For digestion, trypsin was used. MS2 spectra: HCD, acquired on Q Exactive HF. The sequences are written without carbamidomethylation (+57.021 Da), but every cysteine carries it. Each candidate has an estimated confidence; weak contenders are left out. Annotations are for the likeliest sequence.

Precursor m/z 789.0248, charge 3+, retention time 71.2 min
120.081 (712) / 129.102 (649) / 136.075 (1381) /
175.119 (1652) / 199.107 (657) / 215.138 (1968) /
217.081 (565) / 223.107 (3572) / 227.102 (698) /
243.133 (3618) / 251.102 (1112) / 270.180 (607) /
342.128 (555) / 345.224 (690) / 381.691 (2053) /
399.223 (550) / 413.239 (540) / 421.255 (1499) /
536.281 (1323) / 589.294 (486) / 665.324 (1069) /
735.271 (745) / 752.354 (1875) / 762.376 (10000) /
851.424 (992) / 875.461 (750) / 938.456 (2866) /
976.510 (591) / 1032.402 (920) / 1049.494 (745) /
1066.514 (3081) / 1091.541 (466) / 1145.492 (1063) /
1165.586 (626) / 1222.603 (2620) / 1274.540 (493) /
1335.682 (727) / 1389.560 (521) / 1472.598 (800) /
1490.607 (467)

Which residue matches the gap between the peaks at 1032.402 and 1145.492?
gap=113.090; residue=leucine or isoleucine (L/I); residue mass=113.084

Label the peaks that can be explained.
| m/z | ion |
|---|---|
| 175.119 | y1 +R |
| 421.255 | y3 +FV |
| 536.281 | y4 +D |
| 665.324 | y5 +E |
| 762.376 | y6 +P |
| 381.691 | y6++ |
| 875.461 | y7 +L |
| 976.510 | y8 +T |
| 1091.541 | y9 +D |
| 251.102 | b2 +SY |
| 735.271 | b6 |
| 1032.402 | b9 +PEA |
| 1145.492 | b10 +L |
| 1274.540 | b11 +E |
| 1389.560 | b12 +D |
| 1490.607 | b13 +T |
| 1472.598 | b13-H2O |
| 223.107 | a2 |
| 199.107 | internal PE-CO |
| 215.138 | internal TL |
| 217.081 | internal ES |
| 227.102 | internal PE |
| 243.133 | internal LE |
| 342.128 | internal PED |
| 120.081 | Imm-F |
| 136.075 | Imm-Y |

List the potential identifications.
SYMESHPEALEDTLPEDFVR (0.99)

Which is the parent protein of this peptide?
Dynein regulatory complex protein 10 (Iqcd, Q9D3V1), residues 68 to 87.

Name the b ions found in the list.
b2, b6, b9, b10, b11, b12 and b13.

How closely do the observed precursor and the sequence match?
Theoretical m/z 789.0266; mass error -2.3 ppm.